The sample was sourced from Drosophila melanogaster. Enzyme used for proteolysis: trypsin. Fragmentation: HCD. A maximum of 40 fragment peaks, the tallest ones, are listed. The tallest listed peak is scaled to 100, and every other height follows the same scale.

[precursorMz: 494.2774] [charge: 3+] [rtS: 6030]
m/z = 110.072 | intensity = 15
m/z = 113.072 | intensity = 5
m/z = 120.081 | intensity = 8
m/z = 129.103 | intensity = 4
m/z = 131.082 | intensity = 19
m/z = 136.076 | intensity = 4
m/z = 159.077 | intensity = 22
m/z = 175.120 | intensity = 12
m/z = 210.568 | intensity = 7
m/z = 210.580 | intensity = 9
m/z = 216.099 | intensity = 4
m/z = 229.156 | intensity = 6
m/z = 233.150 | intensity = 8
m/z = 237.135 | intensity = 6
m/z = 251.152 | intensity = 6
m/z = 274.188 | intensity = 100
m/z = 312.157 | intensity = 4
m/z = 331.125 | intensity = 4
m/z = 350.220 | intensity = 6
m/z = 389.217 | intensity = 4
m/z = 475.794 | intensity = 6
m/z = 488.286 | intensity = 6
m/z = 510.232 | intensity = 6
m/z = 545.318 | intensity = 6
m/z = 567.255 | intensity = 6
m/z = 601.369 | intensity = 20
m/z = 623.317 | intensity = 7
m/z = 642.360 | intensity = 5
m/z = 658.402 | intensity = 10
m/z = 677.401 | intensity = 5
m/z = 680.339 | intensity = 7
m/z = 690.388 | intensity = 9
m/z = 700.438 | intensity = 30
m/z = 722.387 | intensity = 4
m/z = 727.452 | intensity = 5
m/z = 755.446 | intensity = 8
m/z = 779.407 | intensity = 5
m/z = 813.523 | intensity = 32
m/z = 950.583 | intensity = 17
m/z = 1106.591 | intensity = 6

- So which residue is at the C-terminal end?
  It is arginine (R).

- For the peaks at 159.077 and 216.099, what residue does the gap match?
  They sit 57.022 apart, and that matches glycine (G) (residue mass 57.021).

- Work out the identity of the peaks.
  y1 at 175.120, y2 at 274.188, y3 at 389.217, y4 at 488.286, y5 at 601.369, y6 at 700.438, y7 at 813.523, y8 at 950.583, y8++ at 475.794, y13++ at 690.388, b2 at 159.077, b3 at 216.099, a2 at 131.082, internal VH at 237.135, internal HL at 251.152, internal GGTD at 331.125, internal VHL at 350.220, imm. H at 110.072

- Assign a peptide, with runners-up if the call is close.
  TGGTDVHLVLVDVR
Assignment confidence: high